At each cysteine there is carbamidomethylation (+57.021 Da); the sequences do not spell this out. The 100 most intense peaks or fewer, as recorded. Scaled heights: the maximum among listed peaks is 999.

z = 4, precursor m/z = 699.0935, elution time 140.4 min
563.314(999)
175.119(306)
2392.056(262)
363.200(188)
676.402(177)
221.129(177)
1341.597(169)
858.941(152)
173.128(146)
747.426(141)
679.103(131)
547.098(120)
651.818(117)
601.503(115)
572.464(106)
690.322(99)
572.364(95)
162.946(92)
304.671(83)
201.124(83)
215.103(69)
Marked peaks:
y1 +R 175.12
y3 +TS 363.20
y5 +SI 563.31
y6 +L 676.40
y7 +A 747.43
b12 1341.60
a2 221.13
int LS-CO 173.13
int LS 201.12
Candidates:
1. TFDKNSDGTIDFREFICALSITSR	90%
Modifications: only the fixed ones; Formula: C121H189N33O41S; Calculated mass: 2792.3439 Da; Matched intensity: 62%; Backbone bonds with an ion: 6 of 23; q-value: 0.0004; Measured neutral mass: 2792.345 Da; Residues whose order the peaks leave open: T1-F12, R13-C17, S20-I21, T22-S23

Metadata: Recorded for this sample: organism: Carassius carassius. The proteins underwent trypsin digestion. The spectra were recorded on Q Exactive.